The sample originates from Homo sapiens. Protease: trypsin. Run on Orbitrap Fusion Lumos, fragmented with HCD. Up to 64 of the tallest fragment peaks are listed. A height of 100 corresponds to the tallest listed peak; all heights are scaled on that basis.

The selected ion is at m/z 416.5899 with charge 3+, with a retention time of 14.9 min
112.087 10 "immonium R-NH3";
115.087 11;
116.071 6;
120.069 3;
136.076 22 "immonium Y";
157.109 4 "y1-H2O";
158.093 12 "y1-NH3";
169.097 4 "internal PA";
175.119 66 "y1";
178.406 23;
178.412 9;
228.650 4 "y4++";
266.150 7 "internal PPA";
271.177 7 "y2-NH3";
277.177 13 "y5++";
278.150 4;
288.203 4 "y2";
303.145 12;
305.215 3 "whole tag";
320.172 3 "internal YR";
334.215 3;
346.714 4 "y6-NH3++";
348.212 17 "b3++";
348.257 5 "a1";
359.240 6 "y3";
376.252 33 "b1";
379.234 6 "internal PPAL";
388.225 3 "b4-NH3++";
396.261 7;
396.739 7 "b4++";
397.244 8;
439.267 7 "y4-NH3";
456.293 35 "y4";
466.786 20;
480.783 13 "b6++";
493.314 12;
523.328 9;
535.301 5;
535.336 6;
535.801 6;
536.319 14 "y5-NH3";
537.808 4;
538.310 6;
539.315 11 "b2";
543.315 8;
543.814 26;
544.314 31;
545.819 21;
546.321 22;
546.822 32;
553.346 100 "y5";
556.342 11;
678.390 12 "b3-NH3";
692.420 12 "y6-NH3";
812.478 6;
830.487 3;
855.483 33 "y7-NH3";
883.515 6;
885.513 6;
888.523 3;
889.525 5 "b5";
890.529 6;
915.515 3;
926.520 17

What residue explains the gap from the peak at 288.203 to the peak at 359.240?
Taking the difference yields 71.037, in agreement with alanine (A), residue mass 71.037.

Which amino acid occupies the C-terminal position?
Arginine, symbol R.

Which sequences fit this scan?
- [+304.2071]-AYRPPALR, secure

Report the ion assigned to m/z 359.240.
Identity of m/z 359.240: y3 - the last 3 residues (ALR), charge 1+.

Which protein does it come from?
Eukaryotic translation initiation factor 2A (EIF2A, Q9BY44), residues 445 to 452.

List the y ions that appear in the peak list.
y1, y2, y3, y4 and y5.